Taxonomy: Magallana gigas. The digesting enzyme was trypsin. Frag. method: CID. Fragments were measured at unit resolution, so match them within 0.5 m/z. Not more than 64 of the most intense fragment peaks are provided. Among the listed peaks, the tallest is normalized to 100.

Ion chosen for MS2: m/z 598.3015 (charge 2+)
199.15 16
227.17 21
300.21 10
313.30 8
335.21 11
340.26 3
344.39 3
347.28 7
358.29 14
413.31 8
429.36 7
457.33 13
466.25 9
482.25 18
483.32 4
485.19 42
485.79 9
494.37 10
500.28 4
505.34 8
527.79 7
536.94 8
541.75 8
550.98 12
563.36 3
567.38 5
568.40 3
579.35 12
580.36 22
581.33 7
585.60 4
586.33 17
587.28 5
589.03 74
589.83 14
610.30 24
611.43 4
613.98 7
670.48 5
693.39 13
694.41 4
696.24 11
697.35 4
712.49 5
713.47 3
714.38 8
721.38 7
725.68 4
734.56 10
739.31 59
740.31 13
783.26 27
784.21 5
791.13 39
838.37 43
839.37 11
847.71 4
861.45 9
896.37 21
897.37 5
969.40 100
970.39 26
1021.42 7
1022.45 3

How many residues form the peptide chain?
9 residues long.

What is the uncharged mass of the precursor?
1194.588 Da, found by subtracting 1.00728 from the m/z and multiplying the difference by 2.

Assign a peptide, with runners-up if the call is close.
IIMVEQFC(+57.02)R, confident

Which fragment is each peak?
a2 = 199.15; b2 = 227.17; y2 = 335.21; b3-H2O = 340.26; b3 = 358.29; a4 = 429.36; b4 = 457.33; y3 = 482.25; y3 iso1 = 483.32; y7²⁺ = 485.19; y8²⁺ = 541.75; b5 = 586.33; b5 iso1 = 587.28; precursor-H2O²⁺ = 589.03; y4 = 610.30; y4 iso1 = 611.43; b6 = 714.38; y5-H2O = 721.38; y5 = 739.31; y5 iso1 = 740.31; y6 = 838.37; y6 iso1 = 839.37; b7 = 861.45; y7 = 969.40; y7 iso1 = 970.39; b8 = 1021.42; b8 iso1 = 1022.45

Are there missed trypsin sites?
No missed cleavages.